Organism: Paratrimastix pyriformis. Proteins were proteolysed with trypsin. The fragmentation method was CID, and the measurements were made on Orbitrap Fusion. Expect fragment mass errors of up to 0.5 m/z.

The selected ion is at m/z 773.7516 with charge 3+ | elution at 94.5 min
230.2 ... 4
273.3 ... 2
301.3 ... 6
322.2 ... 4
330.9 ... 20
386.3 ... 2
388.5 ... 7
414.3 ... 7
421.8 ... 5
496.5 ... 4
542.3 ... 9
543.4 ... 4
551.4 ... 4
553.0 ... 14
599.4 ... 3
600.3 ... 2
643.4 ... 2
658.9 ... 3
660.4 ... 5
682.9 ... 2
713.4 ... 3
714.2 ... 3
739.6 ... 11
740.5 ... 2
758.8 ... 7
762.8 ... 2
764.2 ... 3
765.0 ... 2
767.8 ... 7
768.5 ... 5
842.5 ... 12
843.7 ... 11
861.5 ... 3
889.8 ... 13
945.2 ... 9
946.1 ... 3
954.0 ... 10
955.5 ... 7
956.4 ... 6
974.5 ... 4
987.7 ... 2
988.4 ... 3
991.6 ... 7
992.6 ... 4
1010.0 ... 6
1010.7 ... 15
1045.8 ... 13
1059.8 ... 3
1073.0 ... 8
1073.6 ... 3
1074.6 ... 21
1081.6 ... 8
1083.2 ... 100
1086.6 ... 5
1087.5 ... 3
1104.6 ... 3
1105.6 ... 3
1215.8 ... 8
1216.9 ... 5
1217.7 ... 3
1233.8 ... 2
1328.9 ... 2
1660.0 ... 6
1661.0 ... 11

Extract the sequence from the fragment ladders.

The uncharged mass of the precursor at m/z 773.7516 (3+) is 2318.233 Da.

y fragments, read from the C-terminus, starting with one water and one proton (19.018):
y ion 660.4: +641.4 = residues not identified by this step
y ion 991.6: +331.2 = residues not identified by this step
y ion 1104.6: +113.0 = L/I
y ion 1233.8: +129.2 = E
The last y ion falls 1085.4 short of MH+, which corresponds to residues not identified by this step

Reading the b ions from the N-terminus, with a proton (1.007) as the start:
b1 301.3: +300.3 = A with the terminal +229.16
b2 414.3: +113.0 = L/I
b3 542.3: +128.0 = Q
b4 599.4: +57.1 = G
b5 713.4: +114.0 = N
b6 842.5: +129.1 = E
b7 955.5: +113.0 = L/I
b ion 1328.9: +373.4 = residues not identified by this step
b ion 1660.0: +331.1 = residues not identified by this step
Gap between the last b ion and the whole peptide (MH+, less water): 641.2 = residues not identified by this step

The complement of y 1233.8 lies 130.9 from b 955.5: M

That gives [TMT6plex]-ALQGNELMEL<331.1><641.4>; these steps do not settle the rest. L is written for L/I.

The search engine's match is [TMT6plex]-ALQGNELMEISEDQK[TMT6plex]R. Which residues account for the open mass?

331.1 Da is SED, whose residues add up to 331.102.
641.4 Da is QK[TMT6plex]R, whose residues add up to 641.418.
Calculated mass 2318.231 Da; observed 2318.233 Da.

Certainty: confident, 99%
Ion assignments: 273.3 a1+ | 301.3 b1+ | 330.9 y3++ | 386.3 a2+ | 388.5 y4++ | 414.3 b2+ | 496.5 y6++ | 542.3 b3+ | 543.4 b3+ iso1 | 553.0 y7++ | 599.4 b4+ | 643.4 y3-NH3+ | 660.4 y3+ | 682.9 y9++ | 713.4 b5+ | 739.6 y10++ | 842.5 b6+ | 889.8 y13++ | 955.5 b7+ | 974.5 y6-NH3+ | 991.6 y6+ | 992.6 y6+ iso1 | 1010.0 y15++ | 1104.6 y7+ | 1105.6 y7+ iso1 | 1233.8 y8+ | 1328.9 b10+ | 1660.0 b13+